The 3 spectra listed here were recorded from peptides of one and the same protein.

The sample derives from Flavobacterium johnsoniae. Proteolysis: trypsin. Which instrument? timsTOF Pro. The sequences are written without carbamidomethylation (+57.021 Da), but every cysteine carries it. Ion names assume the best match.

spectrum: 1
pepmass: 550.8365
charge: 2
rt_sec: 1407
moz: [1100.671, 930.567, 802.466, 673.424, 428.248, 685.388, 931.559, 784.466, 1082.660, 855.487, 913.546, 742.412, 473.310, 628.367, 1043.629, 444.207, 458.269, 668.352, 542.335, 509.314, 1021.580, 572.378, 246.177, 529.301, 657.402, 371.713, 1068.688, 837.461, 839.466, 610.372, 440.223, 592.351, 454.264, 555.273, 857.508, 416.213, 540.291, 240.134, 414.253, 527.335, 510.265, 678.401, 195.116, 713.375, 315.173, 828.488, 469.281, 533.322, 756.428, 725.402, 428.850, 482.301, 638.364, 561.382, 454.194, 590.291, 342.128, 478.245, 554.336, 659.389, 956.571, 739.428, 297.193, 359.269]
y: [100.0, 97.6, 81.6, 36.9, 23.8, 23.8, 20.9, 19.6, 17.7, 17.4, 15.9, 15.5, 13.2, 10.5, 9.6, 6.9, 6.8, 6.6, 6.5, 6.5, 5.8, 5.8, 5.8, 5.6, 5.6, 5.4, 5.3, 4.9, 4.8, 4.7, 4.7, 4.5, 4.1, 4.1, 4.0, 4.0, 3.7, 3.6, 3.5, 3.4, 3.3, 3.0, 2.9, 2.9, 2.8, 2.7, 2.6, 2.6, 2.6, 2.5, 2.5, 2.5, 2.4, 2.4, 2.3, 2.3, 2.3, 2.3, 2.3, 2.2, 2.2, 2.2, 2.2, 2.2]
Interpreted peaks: 246.177 y2 | 359.269 y3 | 473.310 y4 | 572.378 y5 | 673.424 y6 | 802.466 y7 | 930.567 y8 | 1043.629 y9 | 428.248 b4 | 529.301 b5 | 628.367 b6 | 742.412 b7 | 371.713 b7^2+ | 855.487 b8 | 784.466 y7-H2O | 913.546 y8-NH3 | 1100.671 p | 444.207 int. ETVN
Best match: GIKETVNLVK [0.99]

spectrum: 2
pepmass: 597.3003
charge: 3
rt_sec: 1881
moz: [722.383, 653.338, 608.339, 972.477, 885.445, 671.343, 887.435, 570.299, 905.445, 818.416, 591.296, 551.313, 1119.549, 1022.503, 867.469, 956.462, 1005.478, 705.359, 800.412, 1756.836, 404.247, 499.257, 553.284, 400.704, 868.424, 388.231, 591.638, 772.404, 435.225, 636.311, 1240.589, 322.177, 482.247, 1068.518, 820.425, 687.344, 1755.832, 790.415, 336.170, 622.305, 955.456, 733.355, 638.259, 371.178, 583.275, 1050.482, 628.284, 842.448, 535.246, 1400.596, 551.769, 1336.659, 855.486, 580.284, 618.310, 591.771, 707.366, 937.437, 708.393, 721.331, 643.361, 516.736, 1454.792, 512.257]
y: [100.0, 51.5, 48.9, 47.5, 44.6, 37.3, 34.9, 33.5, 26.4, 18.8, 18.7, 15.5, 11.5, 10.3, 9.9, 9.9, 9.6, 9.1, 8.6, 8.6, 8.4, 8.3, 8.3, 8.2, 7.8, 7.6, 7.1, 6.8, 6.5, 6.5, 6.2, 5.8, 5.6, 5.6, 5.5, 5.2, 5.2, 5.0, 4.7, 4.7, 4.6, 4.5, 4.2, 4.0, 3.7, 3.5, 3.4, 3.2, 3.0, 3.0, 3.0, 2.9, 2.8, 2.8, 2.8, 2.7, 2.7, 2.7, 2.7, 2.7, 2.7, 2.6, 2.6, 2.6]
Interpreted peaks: 404.247 y4 | 551.313 y5 | 608.339 y6 | 722.383 y7 | 885.445 y8 | 972.477 y9 | 1119.549 y10 | 499.257 b4 | 570.299 b5 | 671.343 b6 | 818.416 b7 | 905.445 b8 | 1068.518 b9 | 591.771 b10^2+ | 705.359 y7-NH3 | 868.424 y8-NH3 | 955.456 y9-NH3 | 551.769 y10-NH3^2+ | 653.338 b6-H2O | 800.412 b7-H2O | 400.704 b7-H2O^2+ | 887.435 b8-H2O | 1050.482 b9-H2O | 583.275 b10-NH3^2+ | 790.415 a7 | 591.296 p-H2O^3+
Best match: KNQQATFSYNGFSGIK [0.99]

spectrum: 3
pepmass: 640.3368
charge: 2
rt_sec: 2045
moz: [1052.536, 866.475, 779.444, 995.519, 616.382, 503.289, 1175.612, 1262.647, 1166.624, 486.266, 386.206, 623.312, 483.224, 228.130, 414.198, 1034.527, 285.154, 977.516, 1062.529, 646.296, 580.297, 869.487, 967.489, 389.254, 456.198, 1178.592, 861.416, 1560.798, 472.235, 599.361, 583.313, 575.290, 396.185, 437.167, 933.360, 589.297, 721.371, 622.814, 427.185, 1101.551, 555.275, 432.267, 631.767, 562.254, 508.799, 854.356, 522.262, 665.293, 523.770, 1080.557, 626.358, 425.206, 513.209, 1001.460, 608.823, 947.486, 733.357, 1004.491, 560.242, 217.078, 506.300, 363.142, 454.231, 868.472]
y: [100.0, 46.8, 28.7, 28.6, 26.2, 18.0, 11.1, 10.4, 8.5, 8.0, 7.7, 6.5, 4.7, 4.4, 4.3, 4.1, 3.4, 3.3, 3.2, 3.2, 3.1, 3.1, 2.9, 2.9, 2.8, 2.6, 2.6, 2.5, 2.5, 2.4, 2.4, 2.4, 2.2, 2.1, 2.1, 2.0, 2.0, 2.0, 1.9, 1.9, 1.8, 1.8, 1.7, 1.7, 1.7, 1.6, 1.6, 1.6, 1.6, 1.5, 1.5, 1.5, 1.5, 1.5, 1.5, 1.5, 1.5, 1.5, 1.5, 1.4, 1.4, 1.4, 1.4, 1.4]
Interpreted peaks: 389.254 y3 | 503.289 y4 | 616.382 y5 | 779.444 y6 | 866.475 y7 | 995.519 y8 | 1052.536 y9 | 583.313 y10^2+ | 228.130 b2 | 285.154 b3 | 414.198 b4 | 1004.491 b9 | 486.266 y4-NH3 | 599.361 y5-NH3 | 977.516 y8-H2O | 1034.527 y9-H2O | 396.185 b4-H2O | 483.224 b5-H2O | 646.296 b6-H2O | 386.206 a4 | 437.167 int. GESY
Best match: NLGESYINLTR [0.99]

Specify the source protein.
TonB-linked outer membrane protein, SusC/RagA family (SAMN05444388_11739, A0A1M5VFT2).

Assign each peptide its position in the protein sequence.
KNQQATFSYNGFSGIK (239-254), NLGESYINLTR (413-423), GIKETVNLVK (614-623).

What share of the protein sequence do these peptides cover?
37 of the 1030 residues, or 4%.